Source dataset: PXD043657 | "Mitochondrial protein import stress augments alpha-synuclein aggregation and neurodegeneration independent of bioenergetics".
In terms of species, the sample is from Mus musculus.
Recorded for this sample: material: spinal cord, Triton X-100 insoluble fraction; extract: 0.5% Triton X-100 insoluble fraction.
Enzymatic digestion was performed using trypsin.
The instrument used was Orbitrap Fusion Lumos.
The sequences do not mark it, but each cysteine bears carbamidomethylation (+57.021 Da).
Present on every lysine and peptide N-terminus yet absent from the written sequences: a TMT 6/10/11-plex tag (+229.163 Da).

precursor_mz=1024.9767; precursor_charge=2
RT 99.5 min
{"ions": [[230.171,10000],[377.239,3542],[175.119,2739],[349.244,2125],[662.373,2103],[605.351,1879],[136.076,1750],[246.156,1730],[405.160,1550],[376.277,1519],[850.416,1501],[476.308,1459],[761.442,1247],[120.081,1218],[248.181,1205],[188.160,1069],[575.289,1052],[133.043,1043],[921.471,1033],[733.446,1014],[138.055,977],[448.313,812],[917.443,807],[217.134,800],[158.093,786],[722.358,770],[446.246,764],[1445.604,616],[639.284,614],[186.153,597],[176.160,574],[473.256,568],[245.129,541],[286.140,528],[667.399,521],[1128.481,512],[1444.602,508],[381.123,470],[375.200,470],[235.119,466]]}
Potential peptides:
  FVEGVCPFCGYEEAR (confidence 99%)
Modified residues: only the fixed ones | Calculated monoisotopic mass: 2047.9335 Da | Precursor mass error: +2.6 ppm | Matched intensity: 76% | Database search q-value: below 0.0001 | Residues whose order the peaks leave open: P7-E12
Fragment assignments: immonium F = 120.08; immonium C(cam) = 133.04; immonium Y = 136.08; y1-17 = 158.09; y1 = 175.12; int PF-28 = 217.13; cleaved tag = 230.17; int PF = 245.13; y2 = 246.16; int VEG = 286.14; a1 = 349.24; y3 = 375.20; b1 = 377.24; int CGY = 381.12; int CPF = 405.16; a2 = 448.31; b2 = 476.31; b3 = 605.35; b4 = 662.37; a5 = 733.45; b5 = 761.44; b6 = 921.47; y9 = 1128.48; y12 = 1444.60; y12 13C = 1445.60